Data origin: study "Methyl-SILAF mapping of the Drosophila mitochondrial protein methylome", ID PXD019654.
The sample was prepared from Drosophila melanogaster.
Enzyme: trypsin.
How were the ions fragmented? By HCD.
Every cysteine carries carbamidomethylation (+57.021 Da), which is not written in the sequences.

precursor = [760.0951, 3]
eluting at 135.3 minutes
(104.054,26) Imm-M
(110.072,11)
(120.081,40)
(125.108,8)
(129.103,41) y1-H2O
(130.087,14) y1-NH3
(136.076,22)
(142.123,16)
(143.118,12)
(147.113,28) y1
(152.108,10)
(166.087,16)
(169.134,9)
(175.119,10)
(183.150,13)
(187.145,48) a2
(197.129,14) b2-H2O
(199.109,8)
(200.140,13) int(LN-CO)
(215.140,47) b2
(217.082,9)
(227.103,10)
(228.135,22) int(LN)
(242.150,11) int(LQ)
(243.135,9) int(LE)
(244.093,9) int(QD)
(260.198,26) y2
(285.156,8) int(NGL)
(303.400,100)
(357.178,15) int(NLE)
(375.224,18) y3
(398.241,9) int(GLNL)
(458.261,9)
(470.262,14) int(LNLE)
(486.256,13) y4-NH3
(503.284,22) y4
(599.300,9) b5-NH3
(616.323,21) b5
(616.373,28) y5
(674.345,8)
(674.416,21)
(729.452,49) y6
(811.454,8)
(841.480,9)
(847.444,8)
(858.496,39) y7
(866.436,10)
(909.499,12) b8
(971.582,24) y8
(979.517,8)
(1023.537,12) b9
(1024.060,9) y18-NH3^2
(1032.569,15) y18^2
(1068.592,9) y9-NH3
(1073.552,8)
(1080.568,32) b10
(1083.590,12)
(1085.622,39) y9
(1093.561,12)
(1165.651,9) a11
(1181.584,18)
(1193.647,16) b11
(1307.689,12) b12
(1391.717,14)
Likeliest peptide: LTMNRPPVNGLNLELLQDLK [99%]
Mods: none
Elemental formula: C100H172N28O30S
Monoisotopic mass: 2277.2515 Da
Bonds covered: 14 of 19
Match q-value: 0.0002
Protein match: Enoyl-CoA delta isomerase 1, mitochondrial (Dmel\CG4598, Q9VL68)
Location: 39-58
Neutral mass: 2277.263 Da
Order not fixed by the main ion series: L1-T2, M3-R5, P6-V8